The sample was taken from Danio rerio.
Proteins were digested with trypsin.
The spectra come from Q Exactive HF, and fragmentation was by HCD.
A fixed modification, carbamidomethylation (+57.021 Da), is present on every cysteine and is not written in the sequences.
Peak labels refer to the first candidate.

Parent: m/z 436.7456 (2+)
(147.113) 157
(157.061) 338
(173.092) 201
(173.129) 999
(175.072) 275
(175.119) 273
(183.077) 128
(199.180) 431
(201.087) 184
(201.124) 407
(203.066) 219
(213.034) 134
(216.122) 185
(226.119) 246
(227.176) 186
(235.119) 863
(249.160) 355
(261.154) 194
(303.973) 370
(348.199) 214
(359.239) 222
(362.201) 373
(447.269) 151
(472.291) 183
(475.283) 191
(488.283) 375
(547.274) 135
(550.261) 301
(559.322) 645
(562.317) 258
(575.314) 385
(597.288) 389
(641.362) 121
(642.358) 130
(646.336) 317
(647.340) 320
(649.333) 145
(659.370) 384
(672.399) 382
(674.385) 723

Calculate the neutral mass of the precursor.
Result 871.477 Da; calc: (m/z − 1.00728) × 2.

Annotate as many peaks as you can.
173.092,a2
175.119,y1
183.077,b2-H2O
201.087,b2
359.239,y3
488.283,y4
559.322,y5
672.399,y6

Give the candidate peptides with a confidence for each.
{"EALAELAR": "98%"}
Probable co-eluting peptide: SDPHIVPSITNK (3+, m/z 436.57): y1 147.113, b2 203.066, y2 261.154, y3 362.201, y4 475.283, b5 550.261, y5 562.317, b6 649.333, y6 659.370